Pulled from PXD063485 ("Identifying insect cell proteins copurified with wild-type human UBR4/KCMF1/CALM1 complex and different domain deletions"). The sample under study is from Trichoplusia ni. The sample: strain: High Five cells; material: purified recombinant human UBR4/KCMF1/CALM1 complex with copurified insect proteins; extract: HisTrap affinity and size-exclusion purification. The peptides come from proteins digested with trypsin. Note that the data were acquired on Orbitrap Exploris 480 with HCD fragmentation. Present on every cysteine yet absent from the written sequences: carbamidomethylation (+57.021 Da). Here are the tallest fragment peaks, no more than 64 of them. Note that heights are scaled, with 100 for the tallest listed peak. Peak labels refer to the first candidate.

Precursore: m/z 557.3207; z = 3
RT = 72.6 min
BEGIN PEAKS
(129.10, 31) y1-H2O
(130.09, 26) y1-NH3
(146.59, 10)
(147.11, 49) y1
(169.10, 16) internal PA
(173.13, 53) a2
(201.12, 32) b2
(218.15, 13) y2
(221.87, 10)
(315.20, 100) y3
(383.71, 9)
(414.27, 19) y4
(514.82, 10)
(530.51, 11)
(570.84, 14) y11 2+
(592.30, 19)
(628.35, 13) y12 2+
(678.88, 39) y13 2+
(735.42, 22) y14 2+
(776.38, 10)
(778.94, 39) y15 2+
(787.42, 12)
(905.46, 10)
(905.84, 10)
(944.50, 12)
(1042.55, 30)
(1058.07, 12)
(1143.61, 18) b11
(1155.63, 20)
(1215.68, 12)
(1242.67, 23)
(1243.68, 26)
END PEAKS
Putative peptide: ISLTDASERGLIVPAK
P(correct): 99%
Competing matches: none in contention
Calculated monoisotopic mass: 1668.9410 Da
Precursor mass error: -0.5 ppm
Bond coverage: 10 of 15
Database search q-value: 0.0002
Source protein: Uncharacterized protein LOC113494126 isoform X1 (LOC113494126, A0A7E5VIJ3)
Protein's organism: Trichoplusia ni
Neutral mass: 1668.940 Da